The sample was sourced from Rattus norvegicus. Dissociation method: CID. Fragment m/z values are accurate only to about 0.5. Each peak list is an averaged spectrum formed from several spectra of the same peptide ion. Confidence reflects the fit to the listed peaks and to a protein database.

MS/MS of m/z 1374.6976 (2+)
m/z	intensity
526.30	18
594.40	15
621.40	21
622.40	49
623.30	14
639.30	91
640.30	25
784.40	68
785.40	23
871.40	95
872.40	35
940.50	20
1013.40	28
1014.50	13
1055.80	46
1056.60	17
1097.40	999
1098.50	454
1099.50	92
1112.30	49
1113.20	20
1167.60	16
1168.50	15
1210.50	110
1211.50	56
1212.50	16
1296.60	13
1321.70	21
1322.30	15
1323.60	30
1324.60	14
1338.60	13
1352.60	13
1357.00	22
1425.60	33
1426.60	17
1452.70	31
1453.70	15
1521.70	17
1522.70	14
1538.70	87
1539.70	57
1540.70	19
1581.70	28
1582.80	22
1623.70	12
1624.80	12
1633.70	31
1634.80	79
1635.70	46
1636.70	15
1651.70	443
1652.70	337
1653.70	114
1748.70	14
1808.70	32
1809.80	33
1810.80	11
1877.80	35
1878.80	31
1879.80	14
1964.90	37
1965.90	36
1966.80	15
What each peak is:
b6-H2O 621.40
b6-NH3 622.40
b6-NH3 M+1 623.30
b6 639.30
b6 M+1 640.30
y6 784.40
y6 M+1 785.40
y7 871.40
y7 M+1 872.40
y9 1097.40
y9 M+1 1098.50
y10 1210.50
y10 M+1 1211.50
b12 1296.60
y11 1323.60
y11 M+1 1324.60
b13 1425.60
b13 M+1 1426.60
y12 1452.70
y12 M+1 1453.70
b14-NH3 1521.70
b14-NH3 M+1 1522.70
b14 1538.70
b14 M+1 1539.70
y13 1581.70
y13 M+1 1582.80
b15-H2O 1633.70
b15-NH3 1634.80
b15-NH3 M+1 1635.70
b15 1651.70
b15 M+1 1652.70
y15 1808.70
y15 M+1 1809.80
b17 1877.80
b17 M+1 1878.80
b18 1964.90
b18 M+1 1965.90
Peptide matches: {"GQQVLIPGFNIEELLPESPGEYYR": "near certain"}
PTMs: none